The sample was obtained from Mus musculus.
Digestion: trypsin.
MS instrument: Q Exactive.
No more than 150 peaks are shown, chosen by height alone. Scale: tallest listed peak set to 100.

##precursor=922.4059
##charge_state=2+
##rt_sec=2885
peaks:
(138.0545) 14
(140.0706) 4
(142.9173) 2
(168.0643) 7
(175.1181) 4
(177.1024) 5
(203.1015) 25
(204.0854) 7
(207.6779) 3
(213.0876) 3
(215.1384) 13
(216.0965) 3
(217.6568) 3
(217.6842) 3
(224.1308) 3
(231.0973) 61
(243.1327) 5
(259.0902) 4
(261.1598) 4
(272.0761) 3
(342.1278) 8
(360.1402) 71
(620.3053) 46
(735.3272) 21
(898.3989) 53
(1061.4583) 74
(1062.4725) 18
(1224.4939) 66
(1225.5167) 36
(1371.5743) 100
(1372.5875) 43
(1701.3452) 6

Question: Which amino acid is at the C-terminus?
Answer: Residue: arginine (R).

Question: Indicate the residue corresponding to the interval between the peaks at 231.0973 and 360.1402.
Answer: Observed difference: 129.0429. Matching residue: glutamate (E). Residue mass: 129.0426.

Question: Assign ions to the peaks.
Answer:
175.12  y1
620.31  y5
735.33  y6
898.40  y7
1061.46  y8
1371.57  y10
231.10  b2
360.14  b3
1224.49  b9
213.09  b2-H2O
342.13  b3-H2O
203.10  a2
215.14  internal-EI-CO
216.10  internal-TN
243.13  internal-EI
259.09  internal-EE
261.16  internal-IF
1372.59  y10 13C

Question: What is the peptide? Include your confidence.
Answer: TEEIFYYYDTNTER
Estimated confidence: 0.99

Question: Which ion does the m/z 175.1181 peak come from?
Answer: Ion: y1. m/z: 175.1181. Corresponds to the last residue (R), charge 1+.